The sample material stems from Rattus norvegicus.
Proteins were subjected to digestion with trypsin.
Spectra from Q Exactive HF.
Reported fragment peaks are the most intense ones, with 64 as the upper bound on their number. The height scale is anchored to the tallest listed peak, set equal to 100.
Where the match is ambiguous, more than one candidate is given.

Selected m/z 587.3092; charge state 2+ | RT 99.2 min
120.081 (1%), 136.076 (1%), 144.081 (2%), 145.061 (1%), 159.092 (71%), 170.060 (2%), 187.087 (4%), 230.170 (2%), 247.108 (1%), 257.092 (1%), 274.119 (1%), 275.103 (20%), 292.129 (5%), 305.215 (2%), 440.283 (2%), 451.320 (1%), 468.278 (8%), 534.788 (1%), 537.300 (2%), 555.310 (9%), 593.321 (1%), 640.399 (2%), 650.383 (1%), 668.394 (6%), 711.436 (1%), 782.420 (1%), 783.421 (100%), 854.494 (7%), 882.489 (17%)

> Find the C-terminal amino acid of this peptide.
The residue is serine (S).

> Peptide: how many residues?
Peptide length = 7 residues.

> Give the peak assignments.
292.129 y_2 +WS, 468.278 b_1 +[TMTpro]-Y, 555.310 b_2 +S, 668.394 b_3 +L, 783.421 b_4 +D, 882.489 b_5 +V, 274.119 y_2-H2O, 537.300 b_2-H2O, 650.383 b_3-H2O, 440.283 a_1, 640.399 a_3, 854.494 a_5, 136.076 imm. Y, 159.092 imm. W, 305.215 intact tag

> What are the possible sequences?
[TMTpro]-YSLDVWS
Certainty: firm